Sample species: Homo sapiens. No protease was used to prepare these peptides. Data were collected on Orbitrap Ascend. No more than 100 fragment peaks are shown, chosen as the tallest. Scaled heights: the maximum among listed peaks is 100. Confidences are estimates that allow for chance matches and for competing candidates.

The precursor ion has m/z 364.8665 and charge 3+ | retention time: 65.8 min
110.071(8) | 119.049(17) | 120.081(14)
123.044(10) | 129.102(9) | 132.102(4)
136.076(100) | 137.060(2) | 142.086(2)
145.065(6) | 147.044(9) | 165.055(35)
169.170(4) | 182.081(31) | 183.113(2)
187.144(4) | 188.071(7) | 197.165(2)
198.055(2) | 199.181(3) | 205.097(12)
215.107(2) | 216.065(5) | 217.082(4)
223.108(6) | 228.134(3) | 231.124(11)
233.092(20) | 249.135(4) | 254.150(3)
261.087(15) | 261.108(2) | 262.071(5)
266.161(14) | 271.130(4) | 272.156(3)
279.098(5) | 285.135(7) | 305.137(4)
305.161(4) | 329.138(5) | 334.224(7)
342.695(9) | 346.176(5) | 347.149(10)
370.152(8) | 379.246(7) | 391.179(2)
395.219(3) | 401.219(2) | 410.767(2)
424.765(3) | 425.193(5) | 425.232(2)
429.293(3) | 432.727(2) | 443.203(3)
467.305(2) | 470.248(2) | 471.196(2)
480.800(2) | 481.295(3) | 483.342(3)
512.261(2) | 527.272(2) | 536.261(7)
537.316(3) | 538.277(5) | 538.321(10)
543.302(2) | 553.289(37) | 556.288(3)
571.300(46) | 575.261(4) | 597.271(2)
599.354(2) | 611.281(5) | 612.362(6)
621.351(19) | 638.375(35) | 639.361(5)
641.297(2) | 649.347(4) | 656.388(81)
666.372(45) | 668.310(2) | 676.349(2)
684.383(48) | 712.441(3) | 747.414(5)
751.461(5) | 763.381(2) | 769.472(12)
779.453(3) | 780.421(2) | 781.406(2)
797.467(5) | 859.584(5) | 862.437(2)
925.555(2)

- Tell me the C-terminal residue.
  Residue: tyrosine (Y).

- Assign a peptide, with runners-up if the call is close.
  KHFGTILNY (0.99)

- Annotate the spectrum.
  imm. H (110.071), imm. F (120.081), imm. Y (136.076), y1 (182.081), int. FG (205.097), int. LN (228.134), b2-NH3 (249.135), b2 (266.161), y2-NH3 (279.098), int. HF (285.135), b6++ (342.695), b3-H2O (395.219), int. HFGT (443.203), b4 (470.248), a5 (543.302), b5-H2O (553.289), b5 (571.300), a6 (656.388), b6-H2O (666.372), b6 (684.383), a7 (769.472), b7-H2O (779.453), b7 (797.467)

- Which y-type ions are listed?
  y1.

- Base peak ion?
  The signal at m/z 136.076 is annotated imm. Y: the immonium ion of tyrosine.

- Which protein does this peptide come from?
  BTB/POZ domain-containing adapter for CUL3-mediated RhoA degradation protein 2 (TNFAIP1, Q13829), residues 78 to 86; number of other genes with the same peptide: 1.

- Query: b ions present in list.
  b2, b4, b5, b6 and b7.